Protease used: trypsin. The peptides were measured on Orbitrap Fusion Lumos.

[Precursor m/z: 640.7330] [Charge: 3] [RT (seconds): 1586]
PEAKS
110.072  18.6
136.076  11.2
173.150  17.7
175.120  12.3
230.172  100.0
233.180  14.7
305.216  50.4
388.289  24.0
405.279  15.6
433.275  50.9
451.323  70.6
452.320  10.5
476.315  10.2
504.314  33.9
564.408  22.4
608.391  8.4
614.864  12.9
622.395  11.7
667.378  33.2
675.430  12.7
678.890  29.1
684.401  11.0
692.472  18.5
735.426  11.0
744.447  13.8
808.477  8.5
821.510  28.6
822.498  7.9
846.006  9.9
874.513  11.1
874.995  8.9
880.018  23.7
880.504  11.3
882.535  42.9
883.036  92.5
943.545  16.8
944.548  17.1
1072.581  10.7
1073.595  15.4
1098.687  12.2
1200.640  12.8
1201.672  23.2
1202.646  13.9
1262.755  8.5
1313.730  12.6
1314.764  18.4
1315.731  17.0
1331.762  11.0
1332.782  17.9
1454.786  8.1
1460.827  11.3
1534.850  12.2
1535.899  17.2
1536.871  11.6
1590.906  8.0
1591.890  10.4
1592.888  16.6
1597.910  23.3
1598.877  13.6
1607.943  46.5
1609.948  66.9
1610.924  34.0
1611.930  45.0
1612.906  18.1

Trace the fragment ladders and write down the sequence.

The neutral mass is 1919.177 Da for the 3+ precursor at m/z 640.7330.

Stepping through the y ions from the C-terminus, beginning from water plus a proton (19.018):
y1 451.323: +432.305 = K(+304.21)
y2 564.408: +113.085 = L/I
y3 692.472: +128.064 = Q
y4 821.510: +129.038 = E
End of the y ladder to MH+: 1098.67 = a gap (residues unknown)

Series: b; read from: N-terminus; start: a proton (1.007):
b1 433.275: +432.268 = Q with the terminal +304.21
b2 504.314: +71.039 = A
b3 667.378: +163.064 = Y

From b 667.378, y 821.510 and the neutral mass: 432.30 = K(+304.21)

The sequence assigned to this spectrum is (tmtpro)-QAYK(tmtpro)EQIK(tmtpro), and its computed mass is 1919.166 Da. Note that the steps do not separate L from I.

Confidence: 0.99
Peak labels: y1 = 451.323; y2 = 564.408; y3 = 692.472; y4 = 821.510; b1 = 433.275; b2 = 504.314; b3 = 667.378; b5++ = 614.864; b6++ = 678.890; y3-NH3 = 675.430; a1 = 405.279; a2 = 476.315; immonium Y = 136.076; cleaved tag = 305.216